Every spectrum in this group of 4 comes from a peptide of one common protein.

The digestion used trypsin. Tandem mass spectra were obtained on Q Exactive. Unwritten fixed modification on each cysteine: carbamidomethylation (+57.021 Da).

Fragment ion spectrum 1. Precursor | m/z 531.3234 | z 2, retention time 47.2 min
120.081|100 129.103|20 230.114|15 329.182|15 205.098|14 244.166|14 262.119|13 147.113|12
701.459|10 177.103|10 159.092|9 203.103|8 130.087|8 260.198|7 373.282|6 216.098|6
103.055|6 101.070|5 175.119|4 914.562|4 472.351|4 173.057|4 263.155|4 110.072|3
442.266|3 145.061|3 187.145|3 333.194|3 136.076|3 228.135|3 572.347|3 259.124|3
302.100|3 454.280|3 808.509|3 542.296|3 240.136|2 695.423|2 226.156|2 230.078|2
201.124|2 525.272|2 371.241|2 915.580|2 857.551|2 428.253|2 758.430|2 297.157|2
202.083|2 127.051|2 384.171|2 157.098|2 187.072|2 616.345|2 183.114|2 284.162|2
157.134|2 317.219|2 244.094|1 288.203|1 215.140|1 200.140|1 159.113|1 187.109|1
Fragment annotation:
101.070	immonium Q
120.081	immonium F
129.103	y1-H2O
130.087	y1-NH3
147.113	y1
157.098	int. GV
177.103	a2
183.114	int. VT-H2O
200.140	int. QV-CO
201.124	int. VT
205.098	b2
228.135	int. QV
230.114	int. TQ
260.198	y2
262.119	b3
329.182	int. VTQ
373.282	y3
428.253	int. VTQV
442.266	int. TQVI
472.351	y4
701.459	y6
857.551	y8
914.562	y9
Likeliest peptide: FGGVTQVILK, probability 99%

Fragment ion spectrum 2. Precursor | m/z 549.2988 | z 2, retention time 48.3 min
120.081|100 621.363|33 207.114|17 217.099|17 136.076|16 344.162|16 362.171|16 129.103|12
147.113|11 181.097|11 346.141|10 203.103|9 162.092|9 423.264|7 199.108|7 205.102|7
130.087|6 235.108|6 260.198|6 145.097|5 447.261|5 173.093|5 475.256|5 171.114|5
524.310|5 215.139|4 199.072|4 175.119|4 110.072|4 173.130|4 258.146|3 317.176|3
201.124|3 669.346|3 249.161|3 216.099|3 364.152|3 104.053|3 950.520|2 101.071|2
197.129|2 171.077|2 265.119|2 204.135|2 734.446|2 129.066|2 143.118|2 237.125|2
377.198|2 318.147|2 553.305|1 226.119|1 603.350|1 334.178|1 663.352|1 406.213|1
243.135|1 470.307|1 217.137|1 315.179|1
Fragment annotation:
120.081	immonium F
129.103	y1-H2O
130.087	y1-NH3
136.076	immonium Y
147.113	y1
171.114	int. PT-CO
181.097	int. PT-H2O
199.108	int. PT
207.114	a2
215.139	int. EI-CO
217.099	b2-H2O
235.108	b2
237.125	int. TY-CO
243.135	int. EI
260.198	y2
265.119	int. TY
344.162	int. PTY-H2O
346.141	b3-H2O
362.171	int. PTY
364.152	b3
423.264	y3
475.256	int. IPTY
524.310	y4
603.350	y5-H2O
621.363	y5
734.446	y6
950.520	y8
Likeliest peptide: FSEIPTYLK, probability 99%

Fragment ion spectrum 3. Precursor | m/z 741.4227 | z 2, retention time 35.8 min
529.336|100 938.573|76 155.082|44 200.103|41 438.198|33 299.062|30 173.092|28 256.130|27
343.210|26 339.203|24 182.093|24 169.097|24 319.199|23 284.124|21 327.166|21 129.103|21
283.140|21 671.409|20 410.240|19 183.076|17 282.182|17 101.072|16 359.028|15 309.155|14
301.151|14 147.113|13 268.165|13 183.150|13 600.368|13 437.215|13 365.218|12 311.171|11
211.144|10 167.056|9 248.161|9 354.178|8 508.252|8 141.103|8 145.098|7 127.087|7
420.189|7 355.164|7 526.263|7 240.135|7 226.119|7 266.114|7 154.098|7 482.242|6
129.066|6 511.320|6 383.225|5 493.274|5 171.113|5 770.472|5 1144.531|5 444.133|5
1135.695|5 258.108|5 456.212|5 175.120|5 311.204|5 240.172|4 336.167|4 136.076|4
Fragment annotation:
101.072	a1
129.103	y1-H2O
141.103	int. AP-CO
145.098	int. AT-CO
147.113	y1
155.082	int. AT-H2O
169.097	int. AP
171.113	int. AV
173.092	int. AT
182.093	b2-H2O
183.076	b2-NH3
183.150	int. PI-CO
200.103	b2
211.144	int. PI
240.135	int. APA
248.161	y2
268.165	int. PAV
282.182	int. API
283.140	b3-H2O
284.124	b3-NH3
301.151	b3
319.199	y3
339.203	int. APAV
354.178	b4-H2O
355.164	b4-NH3
410.240	int. PAVAA
456.212	b5-NH3
511.320	y5-H2O
526.263	b6-H2O
529.336	y5
600.368	y6
671.409	y7
770.472	y8
938.573	y10
Likeliest peptide: QATATAPAVAAPIATK, probability 99%

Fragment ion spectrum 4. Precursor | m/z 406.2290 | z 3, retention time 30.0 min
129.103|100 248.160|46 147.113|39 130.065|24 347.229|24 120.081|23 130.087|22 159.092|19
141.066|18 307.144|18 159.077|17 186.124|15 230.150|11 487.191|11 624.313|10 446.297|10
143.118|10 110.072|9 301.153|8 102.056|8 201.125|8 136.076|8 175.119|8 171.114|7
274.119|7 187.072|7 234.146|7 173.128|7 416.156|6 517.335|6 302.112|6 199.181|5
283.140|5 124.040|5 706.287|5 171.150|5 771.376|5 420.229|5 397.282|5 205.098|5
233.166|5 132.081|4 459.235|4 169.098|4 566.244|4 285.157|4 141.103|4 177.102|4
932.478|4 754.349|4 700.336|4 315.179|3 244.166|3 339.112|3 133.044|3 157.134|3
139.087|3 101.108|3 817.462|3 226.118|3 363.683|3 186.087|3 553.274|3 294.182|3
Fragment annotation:
101.108	immonium K
129.103	a2
130.087	y1-NH3
139.087	b2-H2O
143.118	int. AV-CO
147.113	y1
159.092	immonium W
171.114	int. AV
173.128	int. VT-CO
186.087	int. NA
186.124	int. GK
201.125	int. VT
230.150	y2-H2O
248.160	y2
274.119	int. DW-CO
285.157	int. NAV
301.153	int. GKD
302.112	int. DW
347.229	y3
416.156	int. DWN
446.297	y4
487.191	int. DWNA
517.335	y5
700.336	b6
754.349	b7-NH3
771.376	b7
817.462	y7
932.478	y8
Likeliest peptide: VGKDWNAVVTK, probability 99%

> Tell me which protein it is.
EF-hand domain-containing protein (HMPREF9195_01865, A0AA87NL08, Treponema medium).

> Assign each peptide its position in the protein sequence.
FGGVTQVILK (17-26), VGKDWNAVVTK (491-501), QATATAPAVAAPIATK (556-571), FSEIPTYLK (712-720).

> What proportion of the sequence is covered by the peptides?
46 of 725 residues; coverage 6%.